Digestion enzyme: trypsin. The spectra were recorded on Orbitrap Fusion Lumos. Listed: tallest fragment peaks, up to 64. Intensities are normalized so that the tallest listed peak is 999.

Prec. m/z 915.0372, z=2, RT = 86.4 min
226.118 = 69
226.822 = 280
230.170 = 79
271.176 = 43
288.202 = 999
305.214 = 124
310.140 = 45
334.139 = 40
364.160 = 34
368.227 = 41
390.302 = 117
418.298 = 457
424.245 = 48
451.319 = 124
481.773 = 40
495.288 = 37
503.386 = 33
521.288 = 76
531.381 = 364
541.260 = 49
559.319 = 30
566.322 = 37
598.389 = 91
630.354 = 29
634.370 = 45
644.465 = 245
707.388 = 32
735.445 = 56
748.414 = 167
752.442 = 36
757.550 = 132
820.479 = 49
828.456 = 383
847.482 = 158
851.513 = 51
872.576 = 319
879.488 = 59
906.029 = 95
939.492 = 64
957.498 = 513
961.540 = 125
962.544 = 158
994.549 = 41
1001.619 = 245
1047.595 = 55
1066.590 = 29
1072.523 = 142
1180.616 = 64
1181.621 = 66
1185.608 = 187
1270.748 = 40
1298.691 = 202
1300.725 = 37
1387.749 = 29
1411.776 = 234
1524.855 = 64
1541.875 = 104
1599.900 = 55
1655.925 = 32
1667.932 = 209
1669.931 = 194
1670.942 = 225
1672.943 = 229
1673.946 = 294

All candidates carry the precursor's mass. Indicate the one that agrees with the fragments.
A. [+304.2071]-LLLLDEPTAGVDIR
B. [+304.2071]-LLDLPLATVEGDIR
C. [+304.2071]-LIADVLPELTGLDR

The peptide is [+304.2071]-LLLLDEPTAGVDIR (A).

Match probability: 0.99
Ion assignments:
288.202,y2
559.319,y5
630.354,y6
828.456,y8
957.498,y9
1072.523,y10
1185.608,y11
1298.691,y12
1411.776,y13
418.298,b1
531.381,b2
644.465,b3
757.550,b4
872.576,b5
1001.619,b6
1270.748,b9
1541.875,b12
271.176,y2-NH3
939.492,y9-H2O
390.302,a1
503.386,a2
906.029,precursor-H2O++
541.260,PTAGVD internal
305.214,tag ion